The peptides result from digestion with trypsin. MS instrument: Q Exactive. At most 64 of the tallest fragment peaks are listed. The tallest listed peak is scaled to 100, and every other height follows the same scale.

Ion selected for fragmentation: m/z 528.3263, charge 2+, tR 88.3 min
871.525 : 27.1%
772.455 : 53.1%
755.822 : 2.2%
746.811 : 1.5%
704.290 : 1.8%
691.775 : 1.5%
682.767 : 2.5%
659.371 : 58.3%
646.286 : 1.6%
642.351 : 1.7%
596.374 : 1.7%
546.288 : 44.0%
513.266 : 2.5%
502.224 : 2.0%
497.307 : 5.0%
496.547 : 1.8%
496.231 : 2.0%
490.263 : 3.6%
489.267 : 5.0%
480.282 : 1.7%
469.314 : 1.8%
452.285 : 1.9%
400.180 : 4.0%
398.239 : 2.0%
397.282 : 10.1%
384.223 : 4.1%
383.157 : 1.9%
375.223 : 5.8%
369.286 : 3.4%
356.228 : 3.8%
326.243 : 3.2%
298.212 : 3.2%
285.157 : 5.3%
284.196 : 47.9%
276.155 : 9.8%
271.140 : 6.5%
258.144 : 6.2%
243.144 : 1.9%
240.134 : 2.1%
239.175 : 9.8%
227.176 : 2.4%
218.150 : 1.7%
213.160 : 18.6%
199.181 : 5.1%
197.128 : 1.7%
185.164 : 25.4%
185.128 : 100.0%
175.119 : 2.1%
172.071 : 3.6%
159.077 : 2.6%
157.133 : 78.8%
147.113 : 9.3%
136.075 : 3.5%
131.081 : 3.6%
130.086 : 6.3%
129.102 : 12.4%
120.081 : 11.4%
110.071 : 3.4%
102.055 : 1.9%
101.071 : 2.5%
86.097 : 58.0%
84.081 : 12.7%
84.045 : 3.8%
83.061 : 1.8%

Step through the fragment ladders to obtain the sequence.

The precursor is at m/z 528.3263, its charge is 2+, and its neutral mass is 1054.638 Da.

y series, C-terminal residue first, counted from water plus a proton (19.018):
y1 147.113: +128.095 = K
y2 276.155: +129.042 = E
y3 375.223: +99.068 = V
y4 489.267: +114.044 = N
y5 546.288: +57.021 = G
y6 659.371: +113.083 = L/I
y7 772.455: +113.084 = L/I
y8 871.525: +99.070 = V
What is left from the last y ion to MH+: 184.12 = tentatively A + L/I, order unknown

Take a proton (1.007) as the start and read the b series from the N-terminus:
b2 185.128: +184.121 = tentatively A + L/I, order unknown
b3 284.196: +99.068 = V
b4 397.282: +113.086 = L/I

These singly charged ions give only part of the sequence: [184.121]VLLGNVEK. Mass does not tell L from I, so L stands for either.

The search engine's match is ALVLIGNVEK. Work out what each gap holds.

- AL: calculated 184.121, observed 184.121
Peptide mass: 1054.639 Da (calculated).

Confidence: 0.99
Peaks accounted for: 84.045 [imm(E-H2O)]; 84.081 [imm(K-NH3)]; 86.097 [imm(L/I)]; 102.055 [imm(E)]; 129.102 [y1-H2O+]; 130.086 [y1-NH3+]; 147.113 [y1+]; 157.133 [a2+]; 172.071 [internal-GN]; 185.128 [b2+]; 185.164 [internal-LV-CO]; 199.181 [internal-LI-CO]; 213.160 [internal-LV]; 227.176 [internal-LI]; 258.144 [y2-H2O+]; 271.140 [internal-GNV]; 276.155 [y2+]; 284.196 [b3+]; 285.157 [internal-IGN]; 326.243 [internal-LVL]; 369.286 [a4+]; 375.223 [y3+]; 384.223 [internal-IGNV]; 397.282 [b4+]; 398.239 [internal-LIGN]; 400.180 [internal-GNVE]; 489.267 [y4+]; 546.288 [y5+]; 642.351 [y6-NH3+]; 659.371 [y6+]; 772.455 [y7+]; 871.525 [y8+]